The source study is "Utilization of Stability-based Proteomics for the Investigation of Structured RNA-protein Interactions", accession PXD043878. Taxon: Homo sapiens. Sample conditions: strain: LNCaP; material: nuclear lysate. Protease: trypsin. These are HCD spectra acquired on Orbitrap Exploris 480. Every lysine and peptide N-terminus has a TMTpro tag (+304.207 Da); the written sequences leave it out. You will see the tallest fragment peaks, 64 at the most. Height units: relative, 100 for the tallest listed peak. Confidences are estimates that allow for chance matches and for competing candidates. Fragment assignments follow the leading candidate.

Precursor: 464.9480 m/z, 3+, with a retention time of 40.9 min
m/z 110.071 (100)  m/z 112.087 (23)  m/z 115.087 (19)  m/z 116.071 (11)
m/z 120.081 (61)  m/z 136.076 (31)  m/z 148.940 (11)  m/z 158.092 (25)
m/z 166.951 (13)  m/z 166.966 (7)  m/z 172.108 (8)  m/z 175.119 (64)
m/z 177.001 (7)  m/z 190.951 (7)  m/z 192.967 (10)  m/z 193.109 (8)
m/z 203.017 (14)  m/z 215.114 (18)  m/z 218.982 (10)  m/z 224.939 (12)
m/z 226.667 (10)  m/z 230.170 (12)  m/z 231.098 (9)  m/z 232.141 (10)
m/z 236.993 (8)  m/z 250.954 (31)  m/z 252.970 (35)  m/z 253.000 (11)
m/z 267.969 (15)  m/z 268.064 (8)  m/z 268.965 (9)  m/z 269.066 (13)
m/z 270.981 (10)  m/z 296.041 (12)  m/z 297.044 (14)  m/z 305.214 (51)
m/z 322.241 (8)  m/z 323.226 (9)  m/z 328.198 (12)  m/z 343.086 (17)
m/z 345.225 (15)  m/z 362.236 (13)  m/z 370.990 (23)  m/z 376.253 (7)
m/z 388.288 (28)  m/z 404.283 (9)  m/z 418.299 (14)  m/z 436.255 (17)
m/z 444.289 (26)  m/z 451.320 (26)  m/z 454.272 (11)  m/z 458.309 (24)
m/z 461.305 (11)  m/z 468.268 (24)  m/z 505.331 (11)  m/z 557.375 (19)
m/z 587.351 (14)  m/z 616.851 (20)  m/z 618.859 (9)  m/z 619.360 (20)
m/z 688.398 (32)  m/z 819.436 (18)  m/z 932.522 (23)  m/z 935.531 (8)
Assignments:
| m/z | ion |
|---|---|
| 175.12 | y(1) |
| 232.14 | y(2) |
| 345.23 | y(3) |
| 458.31 | y(4) |
| 587.35 | y(5) |
| 688.40 | y(6) |
| 819.44 | y(7) |
| 932.52 | y(8) |
| 935.53 | b(5) |
| 468.27 | b(5)^2 |
| 158.09 | y(1)-NH3 |
| 215.11 | y(2)-NH3 |
| 328.20 | y(3)-NH3 |
| 557.38 | b(2)-NH3 |
| 112.09 | imm R-NH3 |
| 305.21 | whole tag |
What it could be:
1. RLMTEILGR | firm, 99%
Molecular formula: C54[13C]7H110N16[15N]2O16S | Calculated mass: 1391.8243 Da | Share of listed intensity explained: 32% | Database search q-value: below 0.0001 | Protein: Cleavage and polyadenylation specificity factor subunit 5 (NUDT21, O43809) | Species: Homo sapiens | Precursor neutral mass: 1391.822 Da | Order not shown by the fragments: none